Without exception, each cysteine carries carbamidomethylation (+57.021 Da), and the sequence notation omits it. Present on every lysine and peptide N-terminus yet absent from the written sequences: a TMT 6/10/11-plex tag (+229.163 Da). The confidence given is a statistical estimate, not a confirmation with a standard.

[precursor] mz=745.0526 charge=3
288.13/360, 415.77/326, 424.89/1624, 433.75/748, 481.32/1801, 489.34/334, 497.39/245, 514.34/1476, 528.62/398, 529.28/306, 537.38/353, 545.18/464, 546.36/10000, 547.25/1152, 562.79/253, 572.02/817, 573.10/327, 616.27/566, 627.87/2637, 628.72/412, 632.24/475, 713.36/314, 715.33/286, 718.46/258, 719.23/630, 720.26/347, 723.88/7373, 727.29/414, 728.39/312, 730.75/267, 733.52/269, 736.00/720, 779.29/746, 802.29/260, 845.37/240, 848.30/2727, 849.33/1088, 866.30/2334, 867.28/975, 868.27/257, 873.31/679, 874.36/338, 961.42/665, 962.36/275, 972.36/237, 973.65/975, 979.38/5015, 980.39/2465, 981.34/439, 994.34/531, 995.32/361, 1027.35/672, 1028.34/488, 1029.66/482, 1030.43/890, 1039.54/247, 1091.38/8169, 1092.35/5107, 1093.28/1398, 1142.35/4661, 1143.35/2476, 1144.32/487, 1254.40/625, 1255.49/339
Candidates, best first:
1. LSDSFSLYPQFM(+15.99)FHLR (very strong, 99%)
Mods: oxidation on M12
Formula: C102[13C]4H154N23[15N]O27S
Theoretical neutral mass: 2232.1241 Da
Backbone bonds with an ion: 9 of 15
Protein match: Protein transport protein Sec23B (SEC23B, Q15437)
Observed mass: 2232.136 Da
Order not shown by the fragments: L1-D3, S6-L7, Q10-F11, M12-H14
Ions assigned: y2 at 288.13, y5 at 719.23, y7 at 994.34, y8 at 1091.38, y8 2+ at 546.36, y9 at 1254.40, y9 2+ at 627.87, b3 at 545.18, b4 at 632.24, b5 at 779.29, b7 at 979.38, b8 at 1142.35, b14 2+ at 973.65, b15 2+ at 1030.43, b7-H2O at 961.42, b8 2+ or y4 at 572.02, b6-H2O or y6-H2O at 848.30, y6 or b6 at 866.30, y5 13C at 720.26, b7-H2O 13C at 962.36, b7 13C at 980.39, y7 13C at 995.32, y8 13C at 1092.35, b8 13C at 1143.35, y9 13C at 1255.49

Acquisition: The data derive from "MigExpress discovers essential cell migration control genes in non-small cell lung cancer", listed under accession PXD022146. Sample: Homo sapiens. Proteomes of 54 non-small cell lung cancer cell lines, classed by measured migration speed, were profiled to find genes whose expression differs between fast- and slow-migrating cells. Cell lines were multiplexed with TMT10plex together with a pooled reference, and each plex was fractionated before LC-MS. Urea lysis, in-solution tryptic digestion, SepPAK cleanup, TMT10plex labelling, trimodal mixed-mode fractionation into 32 fractions; DDA multi-notch MS3 on Orbitrap Fusion Lumos, 1 h gradient per fraction. Sample details: material: cultured cells (cell lysate); medium: RPMI with 10% FBS. Proteins were cut into peptides with trypsin. Setup: Orbitrap Fusion Lumos, CID. Fragment tolerance: 0.5 m/z.